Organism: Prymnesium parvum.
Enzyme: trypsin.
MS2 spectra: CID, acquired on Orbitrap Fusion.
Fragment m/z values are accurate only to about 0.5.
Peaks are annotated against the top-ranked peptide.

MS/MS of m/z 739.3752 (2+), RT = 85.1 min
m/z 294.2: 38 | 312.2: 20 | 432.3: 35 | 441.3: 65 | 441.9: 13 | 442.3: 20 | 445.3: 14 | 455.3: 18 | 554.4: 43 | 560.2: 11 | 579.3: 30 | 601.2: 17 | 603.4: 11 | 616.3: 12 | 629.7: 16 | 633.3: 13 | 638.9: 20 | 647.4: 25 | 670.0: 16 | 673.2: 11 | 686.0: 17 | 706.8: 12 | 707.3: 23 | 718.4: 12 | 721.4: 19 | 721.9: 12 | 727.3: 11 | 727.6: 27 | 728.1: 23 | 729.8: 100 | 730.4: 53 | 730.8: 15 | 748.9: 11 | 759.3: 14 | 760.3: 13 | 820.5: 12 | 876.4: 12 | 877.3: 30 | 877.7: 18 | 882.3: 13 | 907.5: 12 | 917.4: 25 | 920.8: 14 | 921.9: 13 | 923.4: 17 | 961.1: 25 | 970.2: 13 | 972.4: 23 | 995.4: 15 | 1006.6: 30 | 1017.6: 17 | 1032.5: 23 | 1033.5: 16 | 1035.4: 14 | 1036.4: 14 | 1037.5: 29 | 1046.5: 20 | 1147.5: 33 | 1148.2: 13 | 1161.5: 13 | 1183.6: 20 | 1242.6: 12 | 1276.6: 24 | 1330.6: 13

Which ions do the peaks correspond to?
432.3 is y4, 579.3 is y5, 601.2 is b6, 647.4 is y12 2+, 730.4 is prec-H2O 2+, 820.5 is y7, 877.3 is y8, 1006.6 is y9, 1046.5 is b10, 1161.5 is b11, 1242.6 is b12-H2O, 1276.6 is y12-NH3

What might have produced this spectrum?
ALSAEEGQLFDVAK
Certainty: almost certain, 99%